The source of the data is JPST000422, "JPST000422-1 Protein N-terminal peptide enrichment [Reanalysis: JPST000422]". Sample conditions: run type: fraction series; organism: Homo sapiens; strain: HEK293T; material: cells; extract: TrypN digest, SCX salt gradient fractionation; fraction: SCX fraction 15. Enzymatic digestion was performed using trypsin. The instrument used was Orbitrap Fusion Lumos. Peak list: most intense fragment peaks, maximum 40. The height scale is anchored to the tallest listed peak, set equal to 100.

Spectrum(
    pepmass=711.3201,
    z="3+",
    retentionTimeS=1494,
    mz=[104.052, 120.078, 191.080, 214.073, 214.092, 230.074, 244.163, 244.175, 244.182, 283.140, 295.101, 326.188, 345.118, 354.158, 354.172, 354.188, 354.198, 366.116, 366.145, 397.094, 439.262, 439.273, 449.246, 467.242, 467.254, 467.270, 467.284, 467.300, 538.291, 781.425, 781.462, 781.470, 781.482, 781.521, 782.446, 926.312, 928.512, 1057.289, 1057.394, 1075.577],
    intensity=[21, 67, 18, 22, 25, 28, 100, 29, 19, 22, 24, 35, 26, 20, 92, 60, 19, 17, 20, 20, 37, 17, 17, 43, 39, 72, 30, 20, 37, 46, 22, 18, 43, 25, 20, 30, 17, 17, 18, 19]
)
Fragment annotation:
104.05	imm. M
230.07	b2
244.16	y2
283.14	int PGAG
345.12	b3
467.27	int PGAGAI
538.29	y11 2+
781.46	y9
926.31	b8
928.51	y10
1057.39	b9
1075.58	y11
Top candidate: DNDSESDYMFM[Oxidation]APGAGAIPK (high, 90%)
Elemental formula: C90H134N22O34S2; Theoretical neutral mass: 2130.8874 Da; Precursor error: +23.9 ppm; Explained intensity: 32%; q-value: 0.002; Observed mass: 2130.938 Da